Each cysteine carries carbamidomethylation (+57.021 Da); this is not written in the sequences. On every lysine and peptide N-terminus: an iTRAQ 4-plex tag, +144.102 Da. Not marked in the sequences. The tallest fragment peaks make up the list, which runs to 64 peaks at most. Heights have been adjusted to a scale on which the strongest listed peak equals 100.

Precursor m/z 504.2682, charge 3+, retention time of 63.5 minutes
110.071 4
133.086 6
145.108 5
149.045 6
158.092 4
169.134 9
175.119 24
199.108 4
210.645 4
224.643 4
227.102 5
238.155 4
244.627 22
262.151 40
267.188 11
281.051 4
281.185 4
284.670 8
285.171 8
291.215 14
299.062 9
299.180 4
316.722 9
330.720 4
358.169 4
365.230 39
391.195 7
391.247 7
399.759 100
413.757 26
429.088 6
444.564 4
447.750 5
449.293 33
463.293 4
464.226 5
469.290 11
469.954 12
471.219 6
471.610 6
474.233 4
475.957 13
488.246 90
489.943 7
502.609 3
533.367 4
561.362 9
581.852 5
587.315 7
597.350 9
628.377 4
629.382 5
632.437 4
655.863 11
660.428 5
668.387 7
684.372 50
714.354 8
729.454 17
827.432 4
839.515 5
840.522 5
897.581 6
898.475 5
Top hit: RFIVS(ph)PVPESR (confidence 99%)
Elemental formula: C62[13C]3H108N18[15N]O20P
Share of listed intensity explained: 51%
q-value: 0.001
From protein: Serine/threonine-protein kinase WNK1 (WNK1, Q9H4A3)
Precursor neutral mass: 1509.783 Da
Stretches of unproven order: R1-F2
Assignments: tag ion = 145.108; y1-17 = 158.092; y1 = 175.119; int PE-28 = 199.108; b2(2+) = 224.643; int PE = 227.102; y4(2+) = 244.627; y2 = 262.151; b3(2+) = 281.185; b4(2+) = 330.720; b5-98(2+) = 365.230; y3 = 391.195; b6-98(2+) = 413.757; b7-98(2+) = 463.293; y4-17 = 471.219; precursor-98(3+) = 471.610; y4 = 488.246; a3 = 533.367; b3 = 561.362; y5 = 587.315; a4 = 632.437; b4 = 660.428; y6 = 684.372; b5-98 = 729.454; b5 = 827.432

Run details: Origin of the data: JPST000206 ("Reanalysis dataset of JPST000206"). The biological source of the sample is Homo sapiens. Quantitative phosphoproteomics comparing a metastatic clone of the colorectal cancer cell line HCT116 with its non-metastatic parent clone. Enzyme: trypsin. Spectra were acquired on LTQ Orbitrap Velos.